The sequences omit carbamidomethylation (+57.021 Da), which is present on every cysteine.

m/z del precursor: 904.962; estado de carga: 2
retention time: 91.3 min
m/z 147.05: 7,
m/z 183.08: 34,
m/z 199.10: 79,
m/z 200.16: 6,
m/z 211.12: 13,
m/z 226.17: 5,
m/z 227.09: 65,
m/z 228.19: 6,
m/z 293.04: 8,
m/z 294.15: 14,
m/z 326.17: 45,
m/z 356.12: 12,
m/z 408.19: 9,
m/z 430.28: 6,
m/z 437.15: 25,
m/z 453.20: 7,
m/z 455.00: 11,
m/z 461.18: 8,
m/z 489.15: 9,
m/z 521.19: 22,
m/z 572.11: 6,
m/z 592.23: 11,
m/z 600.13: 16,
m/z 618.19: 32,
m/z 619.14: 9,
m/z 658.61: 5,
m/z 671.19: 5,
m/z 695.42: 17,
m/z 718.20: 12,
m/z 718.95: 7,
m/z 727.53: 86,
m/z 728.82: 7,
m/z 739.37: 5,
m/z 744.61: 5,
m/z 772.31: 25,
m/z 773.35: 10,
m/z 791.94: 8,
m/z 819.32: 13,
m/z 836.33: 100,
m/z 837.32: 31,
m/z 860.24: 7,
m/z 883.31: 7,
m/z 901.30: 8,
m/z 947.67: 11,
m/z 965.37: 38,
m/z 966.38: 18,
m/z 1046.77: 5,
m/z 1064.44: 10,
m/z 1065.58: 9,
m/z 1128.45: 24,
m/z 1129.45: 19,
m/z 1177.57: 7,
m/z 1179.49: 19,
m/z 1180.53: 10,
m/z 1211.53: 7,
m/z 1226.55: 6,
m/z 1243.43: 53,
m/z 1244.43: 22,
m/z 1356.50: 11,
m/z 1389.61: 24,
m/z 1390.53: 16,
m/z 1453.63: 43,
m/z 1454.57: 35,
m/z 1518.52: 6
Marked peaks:
147.05,y1
294.15,y2
521.19,y4
592.23,y5
739.37,y6
836.33,y7
965.37,y8
1128.45,y9
1243.43,y10
1356.50,y11
1453.63,y12
727.53,y12++
791.94,y13++
227.09,b2
356.12,b3
453.20,b4
819.32,y7-NH3
1226.55,y10-NH3
199.10,a2
837.32,y7 13C
966.38,y8 13C
1129.45,y9 13C
1244.43,y10 13C
1454.57,y12 13C
Top candidate: LIEPLDYEPFANLM[+15.9949]K
How sure: high, 99%
Next best: none close
PTMs: oxidation on M14
Calculated monoisotopic mass: 1807.9066 Da
Bond coverage: 12 of 14
Source protein: UDP-N-acetylglucosamine 2-epimerase (non-hydrolyzing) (HMPREF0389_01507, D6GTR8)
Residues: 265-279
Stretches of unproven order: N12-L13

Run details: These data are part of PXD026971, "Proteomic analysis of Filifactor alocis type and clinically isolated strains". Species sampled: Filifactor alocis. Experimental condition: material: cells; medium: fastidious anaerobe agar; time: 3 days; extract: tryptic digest (PreOmics iST). Proteolytic enzyme: trypsin. Instrument: Orbitrap Fusion; fragmentation: HCD. Expect fragment mass errors of up to 0.5 m/z.